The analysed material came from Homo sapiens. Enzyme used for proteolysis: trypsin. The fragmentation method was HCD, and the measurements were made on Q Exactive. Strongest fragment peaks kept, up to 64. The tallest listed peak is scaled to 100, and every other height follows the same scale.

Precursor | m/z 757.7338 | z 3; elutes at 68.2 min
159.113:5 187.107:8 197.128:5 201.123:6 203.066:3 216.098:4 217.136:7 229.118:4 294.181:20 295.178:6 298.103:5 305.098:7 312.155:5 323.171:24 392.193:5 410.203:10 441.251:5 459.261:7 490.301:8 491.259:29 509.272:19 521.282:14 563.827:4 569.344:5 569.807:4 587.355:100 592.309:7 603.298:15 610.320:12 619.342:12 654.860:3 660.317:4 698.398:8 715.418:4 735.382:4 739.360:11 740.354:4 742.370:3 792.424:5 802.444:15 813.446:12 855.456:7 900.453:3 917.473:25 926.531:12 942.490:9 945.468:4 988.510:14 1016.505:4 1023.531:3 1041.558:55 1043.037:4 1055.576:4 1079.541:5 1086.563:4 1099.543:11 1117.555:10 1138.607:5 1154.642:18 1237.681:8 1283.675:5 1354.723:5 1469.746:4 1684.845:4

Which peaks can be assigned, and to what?
y2+ 294.181, y3++ 197.128, y4+ 490.301, y5+ 587.355, y6+ 715.418, y7+ 802.444, y8+ 917.473, y9+ 988.510, y10+ 1117.555, y18++ 1043.037, y19++ 1086.563, b2+ 187.107, b7+ 813.446, b8+ 926.531, b9+ 1041.558, b9++ 521.282, b10+ 1154.642, b11+ 1283.675, b12+ 1354.723, b13+ 1469.746, b13++ 735.382, b15+ 1684.845, y8-NH3+ 900.453, y10-H2O+ 1099.543, a2+ 159.113, int. SL 201.123, int. DS 203.066, int. SQ 216.098, int. LD 229.118, int. QPP 323.171, int. SQPP 410.203, int. PPVF 441.251

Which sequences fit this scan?
1. VSLERLDLDLT(fo)ADSQPPVFK: good, 90%

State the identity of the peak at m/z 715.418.
Identity of m/z 715.418: y6+ - the last 6 residues (QPPVFK), charge 1+.

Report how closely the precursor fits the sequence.
Since the calculated m/z is 757.7338, the error works out to +0.1 ppm.

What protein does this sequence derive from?
Transcription intermediary factor 1-beta (TRIM28, Q13263), residues 488 to 507.

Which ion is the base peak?
At m/z 587.355: y5+, corresponding to the last 5 residues (PPVFK), charge 1+.